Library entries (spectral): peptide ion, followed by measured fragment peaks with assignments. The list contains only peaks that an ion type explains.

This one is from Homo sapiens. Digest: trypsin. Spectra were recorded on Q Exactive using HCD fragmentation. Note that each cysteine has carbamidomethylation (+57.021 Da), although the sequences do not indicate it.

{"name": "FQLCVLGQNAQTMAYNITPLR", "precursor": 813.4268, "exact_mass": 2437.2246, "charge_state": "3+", "Mz": [1307.668, 1179.645, 1078.575, 947.561, 946.497, 876.494, 858.467, 761.403, 713.437, 648.320, 599.398, 549.263, 486.311, 385.263, 373.195, 276.138, 175.121], "I": [0.33, 0.65, 0.61, 0.95, 0.21, 1.00, 0.51, 0.27, 0.67, 0.35, 0.28, 0.34, 0.75, 0.68, 0.23, 0.99, 0.30], "label": ["y11", "y10", "y9", "y8", "b8", "y7", "y7-H2O", "b6", "y6", "b5", "y5", "b4", "y4", "y3", "internal LCV", "b2", "y1"]}
How sure: 0.99